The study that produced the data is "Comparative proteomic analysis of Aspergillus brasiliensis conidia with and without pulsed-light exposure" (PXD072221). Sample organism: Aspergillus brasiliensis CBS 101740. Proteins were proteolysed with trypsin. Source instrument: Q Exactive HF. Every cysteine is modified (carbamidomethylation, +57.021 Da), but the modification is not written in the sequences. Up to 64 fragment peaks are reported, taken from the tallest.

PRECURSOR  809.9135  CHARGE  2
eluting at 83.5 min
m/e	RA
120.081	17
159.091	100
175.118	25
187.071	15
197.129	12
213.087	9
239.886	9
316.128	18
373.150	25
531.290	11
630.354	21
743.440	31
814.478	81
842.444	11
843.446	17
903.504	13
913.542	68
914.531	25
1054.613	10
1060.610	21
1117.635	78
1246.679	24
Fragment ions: {"159.091": "immonium W", "814.478": "y7", "1117.635": "y10", "913.542": "y8", "743.440": "y6", "175.118": "y1", "373.150": "b3", "1246.679": "y11", "630.354": "y5", "1060.610": "y9", "316.128": "int EW", "120.081": "immonium F", "187.071": "b2", "531.290": "y4"}
Best candidate: GEWEGFVALVNLER
Certainty: 0.99
Calculated monoisotopic mass: 1617.8151 Da | Mass error: -1.6 ppm | Matched intensity: 83% | Bond coverage: 10 of 13 | Protein match: Dipeptidyl peptidase 3 (ASPBRDRAFT_44409, A0A1L9UIK4) | Protein positions: 328-341 | Organism: Aspergillus brasiliensis | Observed mass: 1617.812 Da | Residues the ladder does not order: G1-E2, N11-E13